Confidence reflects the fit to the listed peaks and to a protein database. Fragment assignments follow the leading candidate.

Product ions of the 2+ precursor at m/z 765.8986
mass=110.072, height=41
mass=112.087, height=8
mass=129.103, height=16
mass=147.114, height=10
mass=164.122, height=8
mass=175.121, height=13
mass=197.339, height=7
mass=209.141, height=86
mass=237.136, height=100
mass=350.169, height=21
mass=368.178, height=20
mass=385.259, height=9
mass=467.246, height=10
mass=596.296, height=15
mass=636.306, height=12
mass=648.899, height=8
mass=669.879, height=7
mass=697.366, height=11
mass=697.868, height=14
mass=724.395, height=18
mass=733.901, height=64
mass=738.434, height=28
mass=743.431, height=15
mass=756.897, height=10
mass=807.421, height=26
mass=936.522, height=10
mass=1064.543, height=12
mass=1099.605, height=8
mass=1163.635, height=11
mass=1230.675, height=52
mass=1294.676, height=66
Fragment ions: 147.114: y1 +K | 807.421: y7 | 1064.543: y9 +EK | 1163.635: y10 +V | 1294.676: y11 +M | 697.366: y12^2 +V | 237.136: b2 +HV | 368.178: b3 +M | 467.246: b4 +V | 596.296: b5 +E | 724.395: b6 +K | 636.306: b11^2 | 129.103: y1-H2O | 1230.675: y11-CH4SO | 350.169: b3-H2O | 209.141: a2 | 733.901: precursor-CH4SO^2 | 756.897: precursor-H2O^2 | 110.072: Imm-H | 697.868: y12^2 13C
Peptide: HVMVEKPMAM[Oxidation]TLK
Confidence in the match: 50%
Other candidates: HVMVEKPM[Oxidation]AMTLK, 50%
The peaks do not settle the modification site.
Taxon: Acididesulfobacillus acetoxydans | Precursor neutral mass: 1529.783 Da

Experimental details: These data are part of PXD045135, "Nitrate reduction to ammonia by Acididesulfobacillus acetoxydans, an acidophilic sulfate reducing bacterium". The biological material was derived from Acididesulfobacillus acetoxydans. Conditions of this sample: strain: DSM 29876; material: cells; medium: anoxic basal medium with glycerol and yeast extract; time: mid-exponential phase; treatment: nitrate as electron acceptor (20 mM nitrate). The digesting enzyme was trypsin. Peptides were fragmented with HCD and the spectra were recorded on Orbitrap Exploris 480.